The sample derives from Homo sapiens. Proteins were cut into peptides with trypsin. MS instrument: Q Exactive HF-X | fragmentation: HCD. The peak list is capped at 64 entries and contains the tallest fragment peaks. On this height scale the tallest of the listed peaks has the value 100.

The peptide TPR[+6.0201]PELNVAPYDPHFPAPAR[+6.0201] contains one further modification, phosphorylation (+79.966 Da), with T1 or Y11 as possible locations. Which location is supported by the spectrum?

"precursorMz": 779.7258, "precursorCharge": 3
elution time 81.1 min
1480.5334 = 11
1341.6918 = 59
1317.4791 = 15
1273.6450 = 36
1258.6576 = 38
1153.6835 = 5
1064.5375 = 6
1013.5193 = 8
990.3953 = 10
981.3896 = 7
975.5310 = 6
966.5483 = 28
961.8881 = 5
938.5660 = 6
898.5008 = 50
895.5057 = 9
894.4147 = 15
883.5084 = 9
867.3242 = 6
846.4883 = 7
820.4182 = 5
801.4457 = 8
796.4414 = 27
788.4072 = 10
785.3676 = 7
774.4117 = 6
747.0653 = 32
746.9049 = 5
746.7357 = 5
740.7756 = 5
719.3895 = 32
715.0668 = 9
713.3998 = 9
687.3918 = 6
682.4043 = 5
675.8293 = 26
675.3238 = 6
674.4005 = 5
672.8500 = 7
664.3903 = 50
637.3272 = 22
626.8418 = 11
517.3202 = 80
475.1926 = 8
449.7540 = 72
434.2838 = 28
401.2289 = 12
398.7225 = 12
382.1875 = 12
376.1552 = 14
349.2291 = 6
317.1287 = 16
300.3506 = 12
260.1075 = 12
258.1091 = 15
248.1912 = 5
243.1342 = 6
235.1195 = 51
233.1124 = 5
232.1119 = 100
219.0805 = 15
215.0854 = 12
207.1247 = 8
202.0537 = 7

Take y11++ at 637.3272, b7 at 894.4147 and y11 at 1273.6450: this evidence fits T1 and not Y11. Site = T1; peptide = T[+79.9663]PR[+6.0201]PELNVAPYDPHFPAPAR[+6.0201].

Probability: 0.99
Explained peaks: 207.1247 (internal PH-CO) | 235.1195 (internal PH) | 243.1342 (internal EL) | 349.2291 (y3) | 382.1875 (internal PHF) | 398.7225 (b7-H3PO4++) | 401.2289 (y7++) | 449.7540 (y8++) | 517.3202 (y5) | 637.3272 (y11++) | 664.3903 (y6) | 672.8500 (y12++) | 682.4043 (b6-H3PO4) | 719.3895 (y19+++) | 747.0653 (precursor-H3PO4+++) | 788.4072 (b14-H3PO4++) | 796.4414 (b7-H3PO4) | 801.4457 (y7) | 894.4147 (b7) | 895.5057 (b8-H3PO4) | 898.5008 (y8) | 966.5483 (b9-H3PO4) | 1013.5193 (y9) | 1064.5375 (b9) | 1273.6450 (y11) | 1341.6918 (b12-H3PO4)